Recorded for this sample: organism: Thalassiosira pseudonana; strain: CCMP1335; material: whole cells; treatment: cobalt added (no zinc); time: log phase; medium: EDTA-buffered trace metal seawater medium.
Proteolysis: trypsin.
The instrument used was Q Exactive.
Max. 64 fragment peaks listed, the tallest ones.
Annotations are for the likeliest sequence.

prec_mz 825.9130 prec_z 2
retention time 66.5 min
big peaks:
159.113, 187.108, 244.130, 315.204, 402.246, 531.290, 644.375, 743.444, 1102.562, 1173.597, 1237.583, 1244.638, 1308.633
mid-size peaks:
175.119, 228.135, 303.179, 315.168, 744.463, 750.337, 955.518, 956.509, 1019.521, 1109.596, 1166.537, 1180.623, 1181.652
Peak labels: {"y1": 175.119, "y2": 303.179, "y3": 402.246, "y4": 531.290, "y5": 644.375, "y6": 743.444, "y8": 1019.521, "y11": 1308.633, "b2": 187.108, "b3": 244.130, "y8-CH4SO": 955.518, "y9-CH4SO": 1102.562, "y10-CH4SO": 1173.597, "y11-CH4SO": 1244.638, "a2": 159.113, "int VQ": 228.135}
ID: SVGVAAM(+15.99)EM(+15.99)VLEVQR
Certainty: 0.99
Modified residues: oxidation on M7 and oxidation on M9
Molecular formula: C68H119N19O24S2
Monoisotopic mass: 1649.8117 Da
Explained intensity: 76%
Backbone bonds with an ion: 10 of 14
Protein: H(+)-exporting diphosphatase (THAPSDRAFT_39520, B8BUE1)
Position in protein: 497-511
Neutral mass: 1649.811 Da
Order taken from the database: S1-V2, A5-M7, E8-M9